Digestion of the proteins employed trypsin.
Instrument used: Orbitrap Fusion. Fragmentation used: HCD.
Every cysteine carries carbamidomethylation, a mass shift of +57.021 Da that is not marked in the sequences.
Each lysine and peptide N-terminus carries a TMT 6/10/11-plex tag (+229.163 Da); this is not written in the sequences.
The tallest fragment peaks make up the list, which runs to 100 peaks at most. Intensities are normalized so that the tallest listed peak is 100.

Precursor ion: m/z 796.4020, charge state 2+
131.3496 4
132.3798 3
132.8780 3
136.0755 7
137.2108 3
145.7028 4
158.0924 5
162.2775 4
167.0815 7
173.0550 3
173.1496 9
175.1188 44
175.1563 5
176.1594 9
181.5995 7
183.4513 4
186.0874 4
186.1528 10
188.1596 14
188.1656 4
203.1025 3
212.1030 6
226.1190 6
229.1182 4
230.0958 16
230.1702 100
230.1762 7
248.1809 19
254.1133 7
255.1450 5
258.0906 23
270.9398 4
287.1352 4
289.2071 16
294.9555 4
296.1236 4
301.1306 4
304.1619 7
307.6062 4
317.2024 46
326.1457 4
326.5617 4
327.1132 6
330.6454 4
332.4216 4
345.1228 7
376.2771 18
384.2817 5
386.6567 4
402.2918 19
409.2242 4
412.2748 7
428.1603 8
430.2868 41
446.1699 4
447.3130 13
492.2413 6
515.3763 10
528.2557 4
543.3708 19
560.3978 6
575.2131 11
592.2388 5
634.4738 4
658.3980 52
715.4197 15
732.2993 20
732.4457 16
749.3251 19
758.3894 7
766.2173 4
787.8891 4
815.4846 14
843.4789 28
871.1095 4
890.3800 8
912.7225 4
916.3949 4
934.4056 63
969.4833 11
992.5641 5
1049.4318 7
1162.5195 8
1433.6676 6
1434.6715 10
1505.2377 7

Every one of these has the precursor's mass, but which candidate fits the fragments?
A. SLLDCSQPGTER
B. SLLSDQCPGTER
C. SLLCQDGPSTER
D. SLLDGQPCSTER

Option: D; peptide: SLLDGQPCSTER. Count the b and y ions that match: 9 for A, 7 for B, 8 for C and 13 for D.

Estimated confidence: very high, 99%
Ion assignments: 158.0924 is y1-NH3, 173.0550 is int(DG), 175.1188 is y1, 186.0874 is int(GQ), 226.1190 is int(QP), 229.1182 is int(LD), 230.0958 is int(PC-CO), 230.1702 is tag ion, 258.0906 is int(PC), 287.1352 is y2-NH3, 289.2071 is a1, 304.1619 is y2, 317.2024 is b1, 327.1132 is int(PCS-H2O), 345.1228 is int(PCS), 402.2918 is a2, 412.2748 is b2-H2O, 430.2868 is b2, 446.1699 is int(PCST), 492.2413 is y4, 515.3763 is a3, 543.3708 is b3, 575.2131 is int(PCSTE), 658.3980 is b4, 715.4197 is b5, 732.2993 is y6-NH3, 749.3251 is y6, 787.8891 is parent-NH3++, 815.4846 is a6, 843.4789 is b6, 916.3949 is y8-H2O, 934.4056 is y8, 1049.4318 is y9, 1162.5195 is y10